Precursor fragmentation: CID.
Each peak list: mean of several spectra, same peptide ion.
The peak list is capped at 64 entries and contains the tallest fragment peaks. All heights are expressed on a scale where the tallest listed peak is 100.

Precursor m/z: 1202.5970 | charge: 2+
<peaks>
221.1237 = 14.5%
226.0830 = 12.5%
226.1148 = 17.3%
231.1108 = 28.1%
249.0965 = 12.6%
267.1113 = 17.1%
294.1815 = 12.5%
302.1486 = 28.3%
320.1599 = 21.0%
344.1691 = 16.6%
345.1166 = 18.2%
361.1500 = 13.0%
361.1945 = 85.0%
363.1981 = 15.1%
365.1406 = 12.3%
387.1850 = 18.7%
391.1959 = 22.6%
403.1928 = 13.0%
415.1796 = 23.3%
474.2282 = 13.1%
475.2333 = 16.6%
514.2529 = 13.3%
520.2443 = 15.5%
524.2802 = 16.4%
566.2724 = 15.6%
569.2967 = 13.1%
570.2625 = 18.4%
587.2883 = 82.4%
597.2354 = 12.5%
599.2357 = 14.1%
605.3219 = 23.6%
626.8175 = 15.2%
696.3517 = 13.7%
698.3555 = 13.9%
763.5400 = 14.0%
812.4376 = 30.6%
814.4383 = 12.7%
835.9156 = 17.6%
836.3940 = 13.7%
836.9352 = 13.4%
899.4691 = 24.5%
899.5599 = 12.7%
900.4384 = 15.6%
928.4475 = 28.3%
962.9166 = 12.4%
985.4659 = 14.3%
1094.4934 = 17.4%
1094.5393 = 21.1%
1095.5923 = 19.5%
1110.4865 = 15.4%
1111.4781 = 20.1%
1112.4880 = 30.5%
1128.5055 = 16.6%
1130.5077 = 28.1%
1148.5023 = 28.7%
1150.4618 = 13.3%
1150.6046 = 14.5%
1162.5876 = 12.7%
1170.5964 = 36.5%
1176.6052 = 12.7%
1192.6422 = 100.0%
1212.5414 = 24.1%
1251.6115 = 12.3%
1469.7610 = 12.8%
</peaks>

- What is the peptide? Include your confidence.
  FTAATLEHGM[Oxidation]HPPVSPKPEWR - 0.99

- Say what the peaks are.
  1192.6422 y10, 361.1945 y2, 587.2883 y4, 1170.5964 p-CH4SO++, 812.4376 y6, 928.4475 b9, 302.1486 b3-H2O, 231.1108 b2-H2O, 899.4691 y7, 1212.5414 b11, 605.3219 b6, 391.1959 b4, 320.1599 b3, 1095.5923 y9, 570.2625 y4-NH3, 835.9156 y14++, 267.1113 int EH, 344.1691 y2-NH3, 900.4384 y15++, 363.1981 a4, 221.1237 a2, 698.3555 y5-NH3, 836.3940 b16-H2O++, 474.2282 b5-H2O, 1469.7610 y13-CH4SO, 249.0965 int EH-H2O, 294.1815 int PPV

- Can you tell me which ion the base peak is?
  The peak at m/z 1192.6422 is y10: the last 10 residues (PPVSPKPEWR), charge 1+.

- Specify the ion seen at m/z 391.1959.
  The peak at m/z 391.1959 is assigned to b4, which represents the first 4 residues (FTAA), charge 1+.

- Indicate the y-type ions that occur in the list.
  y2, y4, y6, y7, y9, y10, y14 and y15.